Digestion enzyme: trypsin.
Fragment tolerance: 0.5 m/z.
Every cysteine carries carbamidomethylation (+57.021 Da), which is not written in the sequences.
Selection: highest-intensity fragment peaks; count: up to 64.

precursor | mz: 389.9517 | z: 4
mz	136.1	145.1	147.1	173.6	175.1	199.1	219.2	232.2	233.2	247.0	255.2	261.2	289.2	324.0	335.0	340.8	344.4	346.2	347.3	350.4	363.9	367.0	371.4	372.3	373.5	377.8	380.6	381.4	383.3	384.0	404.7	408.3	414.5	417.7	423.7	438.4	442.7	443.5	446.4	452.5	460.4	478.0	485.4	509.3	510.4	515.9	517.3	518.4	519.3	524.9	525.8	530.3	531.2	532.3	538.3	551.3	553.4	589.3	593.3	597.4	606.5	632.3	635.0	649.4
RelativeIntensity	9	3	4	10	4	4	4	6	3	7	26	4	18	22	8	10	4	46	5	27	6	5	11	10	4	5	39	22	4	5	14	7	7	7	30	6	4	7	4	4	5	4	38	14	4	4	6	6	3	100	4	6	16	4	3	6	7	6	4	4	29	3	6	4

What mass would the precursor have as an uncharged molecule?
The calculation (m/z − 1.00728) × 4 returns 1555.778 Da.

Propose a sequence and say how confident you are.
FFKDGKPVEYGGGR
Confidence: almost certain

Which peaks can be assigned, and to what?
  175.1 y1
  232.2 y2
  289.2 y3
  346.2 y4
  173.6 y4++
  509.3 y5
  255.2 y5++
  340.8 y10+++
  538.3 b4
  524.9 b9++
  350.4 b9+++
  606.5 b10++
  404.7 b10+++
  423.7 b11+++
  136.1 immonium Y

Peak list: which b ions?
b4, b9, b10 and b11.

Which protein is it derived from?
Protein disulfide-isomerase (CGI_10026048, K1Q6X5), residues 102 to 115; number of other genes with the same peptide: 5.